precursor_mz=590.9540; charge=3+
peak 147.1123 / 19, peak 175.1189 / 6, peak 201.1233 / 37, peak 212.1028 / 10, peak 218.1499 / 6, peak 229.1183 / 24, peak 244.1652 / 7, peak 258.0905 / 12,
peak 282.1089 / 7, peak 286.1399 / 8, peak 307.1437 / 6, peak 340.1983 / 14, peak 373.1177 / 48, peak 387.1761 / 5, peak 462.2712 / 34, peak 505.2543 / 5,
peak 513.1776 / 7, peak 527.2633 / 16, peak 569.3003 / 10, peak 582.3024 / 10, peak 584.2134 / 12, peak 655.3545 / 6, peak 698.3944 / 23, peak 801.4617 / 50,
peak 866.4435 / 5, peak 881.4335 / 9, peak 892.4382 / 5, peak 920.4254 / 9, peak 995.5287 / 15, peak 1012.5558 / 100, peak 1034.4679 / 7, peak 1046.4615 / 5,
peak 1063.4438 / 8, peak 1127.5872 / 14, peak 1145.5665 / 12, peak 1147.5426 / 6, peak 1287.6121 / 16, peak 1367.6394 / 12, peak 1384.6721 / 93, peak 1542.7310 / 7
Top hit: VEGTPC[Carbamidomethyl]DPNPNKPFAK, probability 0.99
Modified residues: carbamidomethylation on C6
Explained intensity: 76%
Bonds covered: 10 of 15
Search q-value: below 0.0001
Annotated peaks: y1 = 147.1123; a2 = 201.1233; PN internal = 212.1028; y2 = 218.1499; b2 = 229.1183; PC[Carbamidomethyl] internal = 258.0905; b3 = 286.1399; PNK internal = 340.1983; PC[Carbamidomethyl]D internal = 373.1177; y4 = 462.2712; PC[Carbamidomethyl]DPN internal = 584.2134; PNKPFA internal = 655.3545; y7 = 801.4617; y9-NH3 = 995.5287; y9 = 1012.5558; y10 = 1127.5872; y11 = 1287.6121; y12-NH3 = 1367.6394; y12 = 1384.6721; y14 = 1542.7310

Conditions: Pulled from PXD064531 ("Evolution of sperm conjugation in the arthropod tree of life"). Conditions of this sample: organism: Cuerna striata; material: spermatostyles (pooled from several males); extract: SDS-PAGE gel slice, in-gel tryptic digest; fraction: gel slice 3. Peptides were produced with trypsin as the protease. The instrument was Orbitrap Fusion Lumos.